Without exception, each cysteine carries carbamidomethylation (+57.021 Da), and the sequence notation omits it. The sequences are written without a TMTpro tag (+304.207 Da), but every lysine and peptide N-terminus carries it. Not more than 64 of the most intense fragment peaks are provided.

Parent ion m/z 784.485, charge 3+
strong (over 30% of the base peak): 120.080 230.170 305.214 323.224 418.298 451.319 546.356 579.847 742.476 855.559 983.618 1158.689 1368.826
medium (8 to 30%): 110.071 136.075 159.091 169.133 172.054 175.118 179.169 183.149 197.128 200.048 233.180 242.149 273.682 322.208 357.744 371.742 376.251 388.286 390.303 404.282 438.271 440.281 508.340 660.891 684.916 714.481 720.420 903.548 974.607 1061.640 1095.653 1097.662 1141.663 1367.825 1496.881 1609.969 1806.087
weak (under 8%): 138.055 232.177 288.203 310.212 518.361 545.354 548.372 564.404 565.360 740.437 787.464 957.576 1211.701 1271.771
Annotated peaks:
* 175.118 = y1 +R
* 974.607 = y7
* 1061.640 = y8 +S
* 1158.689 = y9 +P
* 579.847 = y9²⁺
* 1271.771 = y10 +L
* 1368.826 = y11 +P
* 684.916 = y11²⁺
* 1496.881 = y12 +Q
* 1609.969 = y13 +L
* 1806.087 = y15 +PV
* 903.548 = y15²⁺
* 418.298 = b1 +L
* 546.356 = b2 +Q
* 742.476 = b4 +PV
* 855.559 = b5 +L
* 983.618 = b6 +Q
* 957.576 = y7-NH3
* 1141.663 = y9-NH3
* 740.437 = y12-NH3²⁺
* 390.303 = a1
* 518.361 = a2
* 714.481 = a4
* 169.133 = internal PV-CO
* 197.128 = internal PV
* 242.149 = internal LQ
* 310.212 = internal PVL
* 438.271 = internal QPVL
* 305.214 = intact tag
Assignment: LQPVLQPLPSPGVGGKR - confident, 99%
PTMs: only the fixed ones
Elemental formula: C95[13C]14H185N25[15N]4O27
Calculated monoisotopic mass: 2350.4346 Da
Intensity explained: 62%

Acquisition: Biological source: Homo sapiens. Proteins were subjected to digestion with trypsin. The instrument was Orbitrap Exploris 480, and the fragmentation method was HCD.